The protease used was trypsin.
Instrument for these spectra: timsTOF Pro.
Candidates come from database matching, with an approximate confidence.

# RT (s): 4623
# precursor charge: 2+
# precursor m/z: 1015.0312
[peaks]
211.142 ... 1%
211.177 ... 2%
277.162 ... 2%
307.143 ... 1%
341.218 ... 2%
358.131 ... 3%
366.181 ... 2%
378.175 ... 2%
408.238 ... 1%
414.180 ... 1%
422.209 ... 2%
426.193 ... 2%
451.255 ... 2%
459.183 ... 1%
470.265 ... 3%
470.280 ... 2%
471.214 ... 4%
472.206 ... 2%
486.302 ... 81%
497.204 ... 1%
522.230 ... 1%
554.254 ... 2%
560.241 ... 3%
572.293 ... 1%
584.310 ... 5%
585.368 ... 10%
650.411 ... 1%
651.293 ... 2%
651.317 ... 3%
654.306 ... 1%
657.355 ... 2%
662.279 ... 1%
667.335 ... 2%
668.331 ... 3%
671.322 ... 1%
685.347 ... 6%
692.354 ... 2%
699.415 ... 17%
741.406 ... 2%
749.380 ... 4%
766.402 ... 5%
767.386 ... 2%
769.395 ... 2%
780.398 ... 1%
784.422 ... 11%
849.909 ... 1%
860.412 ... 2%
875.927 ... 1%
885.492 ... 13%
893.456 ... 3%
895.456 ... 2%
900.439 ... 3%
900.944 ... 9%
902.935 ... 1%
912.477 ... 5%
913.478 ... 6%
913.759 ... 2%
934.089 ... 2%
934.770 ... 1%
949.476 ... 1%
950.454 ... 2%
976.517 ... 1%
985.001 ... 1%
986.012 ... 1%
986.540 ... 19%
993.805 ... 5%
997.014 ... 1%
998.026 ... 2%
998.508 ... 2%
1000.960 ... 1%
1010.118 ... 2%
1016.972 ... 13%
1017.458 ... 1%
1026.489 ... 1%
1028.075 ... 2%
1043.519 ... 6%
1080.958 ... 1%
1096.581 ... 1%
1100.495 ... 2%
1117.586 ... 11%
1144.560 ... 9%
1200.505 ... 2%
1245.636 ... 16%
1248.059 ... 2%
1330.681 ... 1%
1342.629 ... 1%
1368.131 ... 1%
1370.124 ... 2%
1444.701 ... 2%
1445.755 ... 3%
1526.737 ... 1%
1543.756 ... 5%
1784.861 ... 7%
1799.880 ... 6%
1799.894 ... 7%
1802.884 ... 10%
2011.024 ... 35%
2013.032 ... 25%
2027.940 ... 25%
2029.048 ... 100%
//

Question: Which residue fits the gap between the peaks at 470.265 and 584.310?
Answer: Taking the difference yields 114.045, in agreement with asparagine (N), residue mass 114.043.

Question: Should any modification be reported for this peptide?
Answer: No, nothing to report.

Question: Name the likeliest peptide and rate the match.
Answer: ILNENTVQMTWNVPLTR
Est. probability: 99%

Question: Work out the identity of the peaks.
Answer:
prec: 2029.048
y4: 486.302
y8: 986.540
y6: 699.415
y10: 1245.636
y7: 885.492
y9: 1117.586
b7: 784.422
y15: 1802.884
y5: 585.368
b10: 1144.560
y15-H2O: 1784.861
b6: 685.347
b9: 1043.519
b8 13C: 913.478
b5: 584.310
b8: 912.477
b7-H2O: 766.402
b13: 1543.756
b6-NH3: 668.331
y12: 1445.755
b4: 470.265
b6-H2O: 667.335
b8-NH3: 895.456
b3: 341.218
b7-NH3: 767.386
a6: 657.355
b12: 1444.701
internal-PL: 211.142
y13++: 780.398
b9-NH3: 1026.489
b13-NH3: 1526.737
y16-H2O++: 949.476
internal-NENT: 459.183

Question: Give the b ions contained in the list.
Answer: b3, b4, b5, b6, b7, b8, b9, b10, b12 and b13.

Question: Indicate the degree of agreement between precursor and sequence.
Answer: With a calculated m/z of 1015.0304, the error comes to +0.8 ppm.

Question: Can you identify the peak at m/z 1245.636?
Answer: The ion at m/z 1245.636 is y10, corresponding to the last 10 residues (QMTWNVPLTR), charge 1+.